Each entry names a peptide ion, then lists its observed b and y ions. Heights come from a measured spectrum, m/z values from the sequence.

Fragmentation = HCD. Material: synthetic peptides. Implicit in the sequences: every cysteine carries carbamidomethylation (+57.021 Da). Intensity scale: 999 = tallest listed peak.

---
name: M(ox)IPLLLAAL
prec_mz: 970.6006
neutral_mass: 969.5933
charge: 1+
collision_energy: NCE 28
x: [261.13,471.26,584.35,697.43,710.48,768.47,839.51]
rel: [130,529,999,579,689,460,679]
assignment: ["b2","b4","b5","b6","y7","b7","b8"]

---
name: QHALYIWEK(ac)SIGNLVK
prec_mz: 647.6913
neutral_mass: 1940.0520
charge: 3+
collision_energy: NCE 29
x: [147.11,246.18,266.12,337.16,359.27,450.25,450.78,473.31,515.30,530.33,608.34,613.31,643.41,726.39,730.45,848.45,900.55,912.47,1029.59,1041.52,1215.67]
rel: [240,150,80,90,30,110,110,60,30,569,140,420,350,729,999,20,579,220,380,240,60]
assignment: ["y1","y2","b2","b3","y3","b4","y8++","y4","y9++","y5","y10++","b5","y6","b6","y7","b14++","y8","b7","y9","b8","y10"]

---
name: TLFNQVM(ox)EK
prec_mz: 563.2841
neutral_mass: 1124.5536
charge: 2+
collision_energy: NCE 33
x: [147.11,215.14,276.16,362.21,382.68,423.19,456.22,476.25,512.76,522.26,604.31,650.32,764.36,911.43,1024.51]
rel: [60,749,80,40,20,370,120,20,20,280,20,210,490,999,30]
assignment: ["y1","b2","y2","b3","y6++","y3","y7++","b4","y8++","y4","b5","y5","y6","y7","y8"]

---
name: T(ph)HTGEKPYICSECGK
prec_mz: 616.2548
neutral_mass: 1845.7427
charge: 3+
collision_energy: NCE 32
x: [147.11,204.13,364.16,370.64,493.21,557.24,580.24,621.29,714.32,740.27,764.84,833.37,853.35,1016.42,1113.47]
rel: [240,160,300,50,120,340,370,100,150,999,390,50,569,240,440]
assignment: ["y1","y2","y3","y6++","y4","y9++","y5","y10++","y12++","y6","y13++","y14++","y7","y8","y9"]

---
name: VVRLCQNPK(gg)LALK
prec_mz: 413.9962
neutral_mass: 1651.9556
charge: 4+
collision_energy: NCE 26
x: [147.11,178.13,199.14,222.66,260.20,314.68,331.23,355.25,378.71,392.26,403.89,435.73,441.58,444.32,449.28,468.33,484.26,485.61,518.64,605.33,628.36,686.46,697.39,756.42,783.51,870.46,897.55,967.51]
rel: [410,30,110,20,300,30,460,70,70,999,70,160,30,959,30,40,130,180,450,60,160,100,30,220,360,280,30,30]
assignment: ["y1","b3++","b2","y4++","y2","b5++","y3","b3","b6++","y6++","b9+++","b7++","b10+++","y4","y7++","b4","b8++","y11+++","y12+++","b9++","b5","y5","b11++","b6","y6","b7","y7","b8"]

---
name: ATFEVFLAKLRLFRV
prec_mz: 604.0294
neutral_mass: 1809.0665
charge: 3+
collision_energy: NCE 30
x: [118.09,173.09,449.20,501.83,558.37,631.91,681.44,745.96,803.53,819.50,870.02]
rel: [80,180,70,140,170,789,869,889,80,999,90]
assignment: ["y1","b2","b4","y8++","y9++","y10++","y11++","y12++","y6","y13++","y14++"]

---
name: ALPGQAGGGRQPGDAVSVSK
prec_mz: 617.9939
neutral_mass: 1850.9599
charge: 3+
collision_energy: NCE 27
x: [185.13,234.14,420.25,590.35,629.33,657.84,693.36,757.39,785.90,834.43,859.45]
rel: [133,67,33,67,67,433,400,133,400,999,33]
assignment: ["b2","y2","y4","y6","y13++","y14++","y15++","y16++","y17++","y18++","y9"]

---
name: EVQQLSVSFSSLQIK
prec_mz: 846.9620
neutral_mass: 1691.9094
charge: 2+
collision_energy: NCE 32
x: [147.11,229.12,260.20,357.18,388.26,485.24,501.34,588.37,598.32,675.40,685.35,784.42,822.47,909.50,1008.57,1095.60,1208.69,1336.75,1464.81]
rel: [90,80,130,250,210,240,120,180,140,280,30,10,260,849,350,999,410,170,30]
assignment: ["y1","b2","y2","b3","y3","b4","y4","y5","b5","y6","b6","b7","y7","y8","y9","y10","y11","y12","y13"]

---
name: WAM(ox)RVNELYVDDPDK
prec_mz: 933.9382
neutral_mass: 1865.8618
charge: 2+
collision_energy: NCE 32
x: [147.11,258.12,262.14,359.19,474.22,508.75,561.26,589.25,688.31,851.38,903.41,964.46,1016.50,1179.56,1278.63,1306.62,1393.66,1508.68,1720.76]
rel: [150,10,120,999,240,20,10,130,110,100,50,40,70,60,30,20,70,180,20]
assignment: ["y1","b2","y2","y3","y4","b8++","b4","y5","y6","y7","b7","y8","b8","b9","b10","y11","b11","b12","b14"]

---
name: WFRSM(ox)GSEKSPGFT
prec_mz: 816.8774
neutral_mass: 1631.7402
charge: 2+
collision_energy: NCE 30
x: [267.13,324.16,421.21,508.24,563.26,577.29,606.78,636.34,655.30,683.81,724.32,757.35,781.35,868.38,997.42,1125.51,1212.55]
rel: [145,29,999,246,14,14,145,58,72,72,29,319,14,43,130,203,405]
assignment: ["y2","y3","y4","y5","b9++","b4","b10++","y6","b11++","b12++","b5","b13++","b6","b7","b8","b9","b10"]

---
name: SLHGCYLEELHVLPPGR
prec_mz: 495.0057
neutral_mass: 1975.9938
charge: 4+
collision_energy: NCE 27
x: [175.12,201.12,213.63,329.19,338.18,359.65,388.23,395.20,416.19,420.58,426.25,444.77,447.21,509.30,539.33,555.23,573.82,592.97,630.36,630.66,638.40,670.31,711.89,718.30,719.84,775.46,831.38,960.42,1202.55]
rel: [20,20,70,140,30,80,160,20,40,20,589,80,10,130,310,170,999,30,290,10,180,100,40,490,120,60,50,20,20]
assignment: ["y1","b2","y4++","y3","b3","b6++","y7++","b4","b7++","y11+++","y4","y8++","b11+++","y9++","y5","b5","y10++","y15+++","y11++","y16+++","y6","b11++","y12++","b6","b12++","y7","b7","b8","b10"]